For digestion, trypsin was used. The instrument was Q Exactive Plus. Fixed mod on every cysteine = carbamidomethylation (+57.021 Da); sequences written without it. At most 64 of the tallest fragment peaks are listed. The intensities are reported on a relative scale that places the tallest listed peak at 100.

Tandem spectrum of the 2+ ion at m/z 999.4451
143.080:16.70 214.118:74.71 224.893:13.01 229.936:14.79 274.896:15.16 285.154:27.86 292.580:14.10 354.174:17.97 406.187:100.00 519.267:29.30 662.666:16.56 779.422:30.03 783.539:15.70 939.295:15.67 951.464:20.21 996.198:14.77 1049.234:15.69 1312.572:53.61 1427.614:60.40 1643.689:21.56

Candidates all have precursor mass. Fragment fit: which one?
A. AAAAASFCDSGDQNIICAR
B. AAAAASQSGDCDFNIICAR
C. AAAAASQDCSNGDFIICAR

Result: C, AAAAASQDCSNGDFIICAR. Matches (b and y ions) = 5 for A, 6 for B and 9 for C.

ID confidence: confident
Peaks accounted for:
143.08	b2
214.12	b3
285.15	b4
406.19	y3
519.27	y4
779.42	y6
951.46	y8
1312.57	y11
1427.61	y12